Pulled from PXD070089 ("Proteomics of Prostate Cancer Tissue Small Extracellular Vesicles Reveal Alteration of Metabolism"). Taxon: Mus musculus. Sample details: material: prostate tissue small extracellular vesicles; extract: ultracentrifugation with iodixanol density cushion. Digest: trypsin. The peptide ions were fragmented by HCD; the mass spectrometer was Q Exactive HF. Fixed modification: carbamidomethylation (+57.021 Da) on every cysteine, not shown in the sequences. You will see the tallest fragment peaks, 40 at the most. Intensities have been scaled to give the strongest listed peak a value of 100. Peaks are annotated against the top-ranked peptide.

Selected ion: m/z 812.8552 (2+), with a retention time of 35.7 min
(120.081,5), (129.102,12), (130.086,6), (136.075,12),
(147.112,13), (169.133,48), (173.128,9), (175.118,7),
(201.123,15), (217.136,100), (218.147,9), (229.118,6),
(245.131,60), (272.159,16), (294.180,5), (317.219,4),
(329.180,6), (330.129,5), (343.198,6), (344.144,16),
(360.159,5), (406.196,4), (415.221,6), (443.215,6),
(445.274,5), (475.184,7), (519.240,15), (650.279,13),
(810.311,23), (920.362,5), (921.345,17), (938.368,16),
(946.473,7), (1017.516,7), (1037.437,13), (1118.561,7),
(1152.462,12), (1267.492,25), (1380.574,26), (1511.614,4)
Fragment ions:
y1 +K	147.112
y2 +A	218.147
y5 +GDE	519.240
y6 +M	650.279
y7 +C	810.311
y8 +Q	938.368
y9 +V	1037.437
y10 +D	1152.462
y11 +D	1267.492
y12 +L	1380.574
y13 +M	1511.614
b2 +IM	245.131
y1-H2O	129.102
y1-NH3	130.086
y2-NH3	201.123
y3-H2O	329.180
y8-H2O	920.362
y8-NH3	921.345
a2	217.136
internal-LD	229.118
internal-DDV	330.129
internal-LDD	344.144
internal-MLD	360.159
internal-LDDV	443.215
internal-MLDD	475.184
Peptide call: IMLDDVQCMGDEAK
Match probability: 99%
Monoisotopic mass: 1623.6943 Da
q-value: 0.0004
Precursor neutral mass: 1623.696 Da
Specificity: one end was not made by the enzyme
Residues whose order the peaks leave open: G10-E12